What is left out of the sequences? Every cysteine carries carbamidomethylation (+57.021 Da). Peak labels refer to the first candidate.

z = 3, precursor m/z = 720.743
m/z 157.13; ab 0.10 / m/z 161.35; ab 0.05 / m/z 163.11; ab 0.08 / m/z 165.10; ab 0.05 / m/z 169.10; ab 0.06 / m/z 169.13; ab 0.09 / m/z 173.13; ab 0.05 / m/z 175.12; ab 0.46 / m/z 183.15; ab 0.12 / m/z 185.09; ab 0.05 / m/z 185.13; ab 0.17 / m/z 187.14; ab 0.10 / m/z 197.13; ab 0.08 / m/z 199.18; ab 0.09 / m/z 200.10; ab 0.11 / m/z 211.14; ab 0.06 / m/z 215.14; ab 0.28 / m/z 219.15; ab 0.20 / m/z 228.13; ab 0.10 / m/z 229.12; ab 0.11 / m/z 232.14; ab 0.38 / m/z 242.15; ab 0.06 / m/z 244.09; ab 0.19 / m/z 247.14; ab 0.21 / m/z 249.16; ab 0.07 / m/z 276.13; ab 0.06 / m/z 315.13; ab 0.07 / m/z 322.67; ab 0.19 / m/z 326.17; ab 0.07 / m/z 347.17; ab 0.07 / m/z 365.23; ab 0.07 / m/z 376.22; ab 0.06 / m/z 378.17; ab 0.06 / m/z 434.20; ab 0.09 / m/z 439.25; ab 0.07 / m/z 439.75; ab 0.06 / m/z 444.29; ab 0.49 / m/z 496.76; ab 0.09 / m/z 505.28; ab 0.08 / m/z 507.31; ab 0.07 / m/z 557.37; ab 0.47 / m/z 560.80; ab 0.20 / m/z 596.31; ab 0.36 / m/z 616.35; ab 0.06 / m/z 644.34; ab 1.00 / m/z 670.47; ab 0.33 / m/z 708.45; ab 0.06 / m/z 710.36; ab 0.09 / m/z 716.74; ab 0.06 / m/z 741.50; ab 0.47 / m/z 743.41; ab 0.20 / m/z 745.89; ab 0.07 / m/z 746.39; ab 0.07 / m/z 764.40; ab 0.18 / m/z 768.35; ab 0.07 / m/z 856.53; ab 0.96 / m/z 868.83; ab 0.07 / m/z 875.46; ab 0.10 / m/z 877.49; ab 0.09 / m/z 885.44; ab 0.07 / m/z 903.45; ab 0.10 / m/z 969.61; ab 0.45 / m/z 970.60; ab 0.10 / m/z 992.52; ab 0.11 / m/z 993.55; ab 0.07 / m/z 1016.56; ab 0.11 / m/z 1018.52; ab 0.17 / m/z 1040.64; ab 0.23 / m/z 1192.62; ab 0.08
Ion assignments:
m/z 157.13: internal-AL-28
m/z 175.12: y1
m/z 185.13: internal-AL
m/z 200.10: internal-AQ
m/z 229.12: internal-ID
m/z 242.15: internal-VAA
m/z 244.09: internal-DQ
m/z 315.13: internal-DQA
m/z 365.23: b3
m/z 439.25: b8^2+
m/z 444.29: y4
m/z 496.76: b9^2+
m/z 507.31: b5
m/z 557.37: y5
m/z 560.80: b10^2+
m/z 596.31: b11^2+
m/z 644.34: b12-17^2+
m/z 670.47: y6
m/z 710.36: b13^2+
m/z 741.50: y7
m/z 745.89: b14^2+
m/z 746.39: b7-18
m/z 764.40: b7
m/z 856.53: y8
m/z 877.49: b8
m/z 969.61: y9
m/z 992.52: b9
m/z 993.55: b19^2+
m/z 1016.56: y19^2+
m/z 1040.64: y10
Peptide candidates:
1) KHVAAQEIDQALDALIGLVR (99%)
Modified residues: none
Elemental formula: C95H162N28O29
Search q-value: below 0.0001
Observed mass: 2159.207 Da
Order not fixed by the main ion series: H2-V3, Q6-E7, G17-V19

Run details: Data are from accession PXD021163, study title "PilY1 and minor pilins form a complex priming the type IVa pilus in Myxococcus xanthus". The sample was obtained from Myxococcus xanthus DK 1622. Sample details: strain: DK1622 derivative. Protease for the digest: trypsin. Instrument of acquisition: Q Exactive.